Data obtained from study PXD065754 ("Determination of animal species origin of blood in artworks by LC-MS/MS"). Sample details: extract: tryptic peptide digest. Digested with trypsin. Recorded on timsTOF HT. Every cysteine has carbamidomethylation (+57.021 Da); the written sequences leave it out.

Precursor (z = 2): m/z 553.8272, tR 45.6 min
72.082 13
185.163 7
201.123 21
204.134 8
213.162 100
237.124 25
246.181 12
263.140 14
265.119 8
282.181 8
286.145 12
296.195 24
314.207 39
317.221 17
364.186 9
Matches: {"LVTVYVDAVK": 0.40}
Measured neutral mass: 1105.640 Da
What each peak is: V immonium at 72.082, a2 at 185.163, internal-VT at 201.123, b2 at 213.162, y2 at 246.181, internal-VY at 263.140, b3-H2O at 296.195, b3 at 314.207, y3 at 317.221, internal-TVY at 364.186